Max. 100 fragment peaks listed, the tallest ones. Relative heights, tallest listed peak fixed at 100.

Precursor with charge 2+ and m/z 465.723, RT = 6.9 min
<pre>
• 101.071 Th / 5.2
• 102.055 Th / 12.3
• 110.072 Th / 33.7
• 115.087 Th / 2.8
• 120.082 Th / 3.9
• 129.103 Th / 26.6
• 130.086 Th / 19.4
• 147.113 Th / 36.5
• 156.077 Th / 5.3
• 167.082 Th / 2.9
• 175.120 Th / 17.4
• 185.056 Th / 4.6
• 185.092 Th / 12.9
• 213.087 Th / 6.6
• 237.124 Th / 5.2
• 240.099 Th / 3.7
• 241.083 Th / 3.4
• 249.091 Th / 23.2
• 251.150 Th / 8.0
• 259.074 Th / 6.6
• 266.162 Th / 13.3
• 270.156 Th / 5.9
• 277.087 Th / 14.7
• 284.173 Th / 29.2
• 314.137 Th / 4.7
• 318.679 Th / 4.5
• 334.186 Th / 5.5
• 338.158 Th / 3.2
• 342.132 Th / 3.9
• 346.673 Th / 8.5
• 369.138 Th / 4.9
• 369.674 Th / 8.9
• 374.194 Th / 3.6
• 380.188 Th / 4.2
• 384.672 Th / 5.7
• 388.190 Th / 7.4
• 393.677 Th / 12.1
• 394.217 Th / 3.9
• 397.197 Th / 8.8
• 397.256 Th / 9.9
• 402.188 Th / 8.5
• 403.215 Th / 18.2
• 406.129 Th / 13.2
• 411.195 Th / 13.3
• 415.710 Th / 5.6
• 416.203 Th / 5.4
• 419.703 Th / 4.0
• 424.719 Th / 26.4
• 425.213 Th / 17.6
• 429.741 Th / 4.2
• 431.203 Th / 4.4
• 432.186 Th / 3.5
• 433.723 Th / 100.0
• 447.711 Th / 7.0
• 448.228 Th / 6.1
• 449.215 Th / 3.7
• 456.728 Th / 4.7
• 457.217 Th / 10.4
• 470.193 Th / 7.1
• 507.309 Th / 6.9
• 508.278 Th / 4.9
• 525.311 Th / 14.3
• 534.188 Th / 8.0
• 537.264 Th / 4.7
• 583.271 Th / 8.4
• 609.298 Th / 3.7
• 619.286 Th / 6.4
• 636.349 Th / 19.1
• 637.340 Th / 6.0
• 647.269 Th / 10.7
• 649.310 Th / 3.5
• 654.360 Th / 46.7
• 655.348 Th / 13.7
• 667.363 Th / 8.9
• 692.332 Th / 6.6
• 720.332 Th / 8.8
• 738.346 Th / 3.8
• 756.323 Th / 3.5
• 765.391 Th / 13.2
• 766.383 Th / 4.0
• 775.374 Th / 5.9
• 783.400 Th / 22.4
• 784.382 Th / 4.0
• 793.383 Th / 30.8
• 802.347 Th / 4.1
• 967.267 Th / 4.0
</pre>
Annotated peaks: Q immonium = 101.071, E immonium = 102.055, H immonium = 110.072, y1-H2O = 129.103, y1-NH3 = 130.086, y1 = 147.113, b2-CH4SO = 213.087, a2 = 249.091, b2-H2O = 259.074, y2-H2O = 266.162, b2 = 277.087, y2 = 284.173, y5-H2O++ = 318.679, b3-CH4SO = 342.132, y3 = 397.256, b3 = 406.129, parent-CH4SO++ = 433.723, b4-CH4SO = 470.193, y4-H2O = 507.309, y4 = 525.311, b4 = 534.188, b5-CH4SO = 583.271, y5-H2O = 636.349, y5-NH3 = 637.340, b5 = 647.269, y5 = 654.360, b6-CH4SO = 720.332, y6-H2O = 765.391, y6-NH3 = 766.383, y6 = 783.400
Best hit: M(+15.99)EEQLHK, probability 99%
Mods: oxidation on M1
Elemental formula: C38H63N11O14S
Monoisotopic mass: 929.4277 Da
Share of listed intensity explained: 57%
Protein: Phenylalanine--tRNA ligase alpha subunit (pheS, A0A1M6F6U9)
Residues: 1-7
Observed mass: 929.431 Da
Residues whose order the peaks leave open: none

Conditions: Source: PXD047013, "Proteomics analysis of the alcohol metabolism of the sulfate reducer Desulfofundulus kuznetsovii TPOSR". Organism of origin: Desulfofundulus sp. TPOSR. Proteolytic enzyme: trypsin. Fragment spectra were generated by HCD and measured on Orbitrap Exploris 480.